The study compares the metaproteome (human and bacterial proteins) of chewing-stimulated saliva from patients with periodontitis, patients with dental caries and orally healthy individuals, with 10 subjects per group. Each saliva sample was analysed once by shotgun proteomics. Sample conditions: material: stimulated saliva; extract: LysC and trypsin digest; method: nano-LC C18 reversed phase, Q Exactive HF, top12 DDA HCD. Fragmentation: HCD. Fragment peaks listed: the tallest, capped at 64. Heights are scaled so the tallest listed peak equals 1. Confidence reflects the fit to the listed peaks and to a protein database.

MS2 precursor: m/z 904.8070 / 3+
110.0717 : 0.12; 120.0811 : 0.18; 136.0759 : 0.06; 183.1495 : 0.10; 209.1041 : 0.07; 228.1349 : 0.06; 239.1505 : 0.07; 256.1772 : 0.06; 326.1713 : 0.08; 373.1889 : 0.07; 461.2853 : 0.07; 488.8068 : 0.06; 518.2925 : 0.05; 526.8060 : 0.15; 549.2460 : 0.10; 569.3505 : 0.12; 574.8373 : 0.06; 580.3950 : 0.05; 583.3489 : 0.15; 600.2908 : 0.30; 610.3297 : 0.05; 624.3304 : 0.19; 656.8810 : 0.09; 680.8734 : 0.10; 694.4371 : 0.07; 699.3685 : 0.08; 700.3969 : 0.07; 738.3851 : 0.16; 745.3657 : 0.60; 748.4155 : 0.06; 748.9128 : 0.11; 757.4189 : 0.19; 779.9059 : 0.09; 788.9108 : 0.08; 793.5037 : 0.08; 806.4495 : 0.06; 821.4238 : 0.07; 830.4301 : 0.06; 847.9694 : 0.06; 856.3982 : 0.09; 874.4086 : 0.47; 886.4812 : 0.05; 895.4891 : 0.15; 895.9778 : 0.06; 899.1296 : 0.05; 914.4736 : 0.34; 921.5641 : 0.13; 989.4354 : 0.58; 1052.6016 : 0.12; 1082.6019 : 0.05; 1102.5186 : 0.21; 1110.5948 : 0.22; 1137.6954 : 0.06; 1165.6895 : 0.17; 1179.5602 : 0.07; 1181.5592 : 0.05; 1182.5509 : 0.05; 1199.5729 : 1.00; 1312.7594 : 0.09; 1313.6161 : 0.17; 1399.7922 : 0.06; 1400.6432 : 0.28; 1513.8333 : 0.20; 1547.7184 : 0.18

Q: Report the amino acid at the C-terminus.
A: Valine [V].

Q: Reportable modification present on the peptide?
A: Yep: carbamidomethylation on C22.

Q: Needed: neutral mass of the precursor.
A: Neutral mass: 2711.399 Da; formula: (m/z − 1.00728) × 3.

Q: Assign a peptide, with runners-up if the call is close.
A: VRKPVNVQMLFSNPLDEPVRDC[Carbamidomethyl]V (prob. 99%)

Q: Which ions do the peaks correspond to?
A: 1199.5729 -> y10; 745.3657 -> y6; 989.4354 -> y8; 874.4086 -> y7; 600.2908 -> y10 2+; 1400.6432 -> y12; 1102.5186 -> y9; 1513.8333 -> b13; 757.4189 -> b13 2+; 120.0811 -> b2-NH3 2+; 1547.7184 -> y13; 1165.6895 -> b10; 1313.6161 -> y11; 526.8060 -> b9 2+; 583.3489 -> b10 2+; 921.5641 -> b8; 1052.6016 -> b9; 748.9128 -> b13-NH3 2+; 549.2460 -> y4; 856.3982 -> y7-H2O; 1312.7594 -> b11; 656.8810 -> b11 2+; 326.1713 -> int PLD; 793.5037 -> b7; 694.4371 -> b6; 373.1889 -> y6 2+; 239.1505 -> b2-NH3; 700.3969 -> b12 2+; 461.2853 -> b8 2+; 748.4155 -> b13-H2O 2+; 1399.7922 -> b12; 228.1349 -> int VQ; 1137.6954 -> a10; 574.8373 -> b10-NH3 2+; 256.1772 -> b2; 1182.5509 -> y10-NH3; 518.2925 -> b9-NH3 2+; 1181.5592 -> y10-H2O; 899.1296 -> precursor-NH3 3+; 580.3950 -> b5

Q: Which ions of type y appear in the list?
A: y4, y6, y7, y8, y9, y10, y11, y12 and y13.

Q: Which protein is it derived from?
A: Protein-glutamine gamma-glutamyltransferase E (TGM3, Q08188), residues 607 to 629.

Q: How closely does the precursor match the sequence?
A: The deviation from the calculated m/z of 904.8035 is +3.8 ppm.

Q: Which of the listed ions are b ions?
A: b2, b5, b6, b7, b8, b9, b10, b11, b12 and b13.